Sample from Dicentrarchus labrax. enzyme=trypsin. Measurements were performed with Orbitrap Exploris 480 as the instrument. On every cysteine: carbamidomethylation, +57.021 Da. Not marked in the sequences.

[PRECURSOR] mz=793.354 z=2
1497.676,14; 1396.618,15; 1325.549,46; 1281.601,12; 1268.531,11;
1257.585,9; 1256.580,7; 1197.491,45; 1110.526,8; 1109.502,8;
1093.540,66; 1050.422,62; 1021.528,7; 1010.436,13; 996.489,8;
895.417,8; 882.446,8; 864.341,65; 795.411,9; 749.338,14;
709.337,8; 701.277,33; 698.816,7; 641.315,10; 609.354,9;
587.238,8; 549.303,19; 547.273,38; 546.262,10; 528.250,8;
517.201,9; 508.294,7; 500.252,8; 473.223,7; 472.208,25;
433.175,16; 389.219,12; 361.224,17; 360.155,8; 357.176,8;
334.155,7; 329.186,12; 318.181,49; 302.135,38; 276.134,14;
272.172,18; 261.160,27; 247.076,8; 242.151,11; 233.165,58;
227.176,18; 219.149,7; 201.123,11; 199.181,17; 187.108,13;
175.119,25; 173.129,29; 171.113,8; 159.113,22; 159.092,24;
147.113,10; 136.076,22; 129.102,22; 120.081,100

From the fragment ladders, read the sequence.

Precursor m/z = 793.354, charge = 2+, neutral mass = 1584.693 Da.

y ions, from the C-terminus, starting at water plus a proton (19.018):
y1 175.119: +156.101 = R
y3 472.208: +297.089 = perhaps C(+57.02) + H (order unknown)
y4 587.238: +115.030 = D
y5 701.277: +114.039 = N
y6 864.341: +163.064 = Y
y7 1050.422: +186.081 = W
y8 1197.491: +147.069 = F
y9 1268.531: +71.040 = A
y10 1325.549: +57.018 = G
From the end of the y ladder to the whole peptide (MH+): 260.15 = perhaps F + L/I (order unknown)

Starting from a proton (1.007), the b series reads from the N-terminus:
b2 261.160: +260.153 = perhaps F + L/I (order unknown)
b3 318.181: +57.021 = G
b4 389.219: +71.038 = A

Result: <gap 260.153>GAFWYND<gap 297.089>R, incomplete where a mass is shown.

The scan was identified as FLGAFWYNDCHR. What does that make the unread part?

FL weighs 260.152, for the gap of 260.153.
C(cam)H weighs 297.090, for the gap of 297.089.
Its calculated mass is 1584.693 Da, and the precursor gives 1584.693.

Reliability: firm
Assignments:
* 120.081 = immonium F
* 864.341 = y6
* 1050.422 = y7
* 233.165 = a2
* 318.181 = b3
* 1325.549 = y10
* 1197.491 = y8
* 701.277 = y5
* 261.160 = b2
* 175.119 = y1
* 472.208 = y3
* 159.092 = immonium W
* 136.076 = immonium Y
* 361.224 = a4
* 276.134 = GAF internal
* 389.219 = b4
* 1268.531 = y9
* 242.151 = LGA internal
* 517.201 = y7-NH3^2
* 587.238 = y4
* 171.113 = LG internal
* 334.155 = FW internal